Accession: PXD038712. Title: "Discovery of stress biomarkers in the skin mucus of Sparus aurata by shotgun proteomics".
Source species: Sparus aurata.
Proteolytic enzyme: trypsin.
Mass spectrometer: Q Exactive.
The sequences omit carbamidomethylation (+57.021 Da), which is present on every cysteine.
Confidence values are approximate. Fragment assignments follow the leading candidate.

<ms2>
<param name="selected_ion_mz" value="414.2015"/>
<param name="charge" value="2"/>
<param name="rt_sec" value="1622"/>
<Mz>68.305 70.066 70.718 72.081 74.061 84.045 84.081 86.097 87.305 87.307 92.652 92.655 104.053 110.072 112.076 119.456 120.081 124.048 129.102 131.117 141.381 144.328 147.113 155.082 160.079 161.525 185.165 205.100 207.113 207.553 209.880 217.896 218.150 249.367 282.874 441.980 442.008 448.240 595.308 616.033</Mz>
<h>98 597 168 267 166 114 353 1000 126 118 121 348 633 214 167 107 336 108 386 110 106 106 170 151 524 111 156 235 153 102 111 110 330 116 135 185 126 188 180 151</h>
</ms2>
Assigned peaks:
104.053 → immonium M
129.102 → y1-H2O
84.081 → immonium K-NH3
120.081 → immonium F
218.150 → y2
205.100 → a2
448.240 → y4
595.308 → y5
147.113 → y1
74.061 → immonium T
84.045 → immonium E-H2O
Top hit: MTFTEAK
Probability correct: 95%
PTMs: none
Calculated mass: 826.3895 Da
Precursor mass error: -1.3 ppm
Matched intensity: 34%
Bonds covered: 4 of 6
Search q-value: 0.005
Source protein: Desmoplakin b (LOC115591463, A0A671W225)
Organism: Sparus aurata
Measured neutral mass: 826.388 Da
Residues the ladder does not order: M1-T2, T4-E5